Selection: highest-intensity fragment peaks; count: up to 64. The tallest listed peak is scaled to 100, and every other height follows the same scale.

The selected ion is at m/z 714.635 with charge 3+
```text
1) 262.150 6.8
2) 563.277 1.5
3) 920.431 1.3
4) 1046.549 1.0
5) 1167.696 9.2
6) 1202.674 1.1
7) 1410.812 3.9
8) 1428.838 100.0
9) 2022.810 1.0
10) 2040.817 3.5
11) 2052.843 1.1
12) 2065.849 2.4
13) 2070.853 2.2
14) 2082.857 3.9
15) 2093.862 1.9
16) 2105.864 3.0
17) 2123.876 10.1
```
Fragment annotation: 563.28: y6; 920.43: y9
Possible identities:
  QAQQERDELADEIANSSGK, carrying an iron(III) ion in place of three protons (+52.911 Da) at an undetermined site | 40%
  another sequence or form | 60%
Observed mass: 2140.883 Da

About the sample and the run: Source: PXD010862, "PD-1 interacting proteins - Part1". The sample was sourced from Mus musculus. The study identifies proteins interacting with the coinhibitory receptor PD-1 in primary mouse CD4+ effector T cells by affinity purification of endogenously Twin-Strep-tagged PD-1 followed by mass spectrometry. Cells from PD-1-OST knock-in mice and from wild-type control mice were left unstimulated or treated with pervanadate for 2, 5 or 15 min, in three independent biological replicates. Conditions of this sample: material: CD4+ effector T cells; extract: Strep-Tactin affinity purification of PD-1 complexes. Proteins were subjected to digestion with trypsin. Run on Orbitrap Fusion Lumos. Where isotope peaks gave a fragment's charge, it was converted to its singly charged m/z.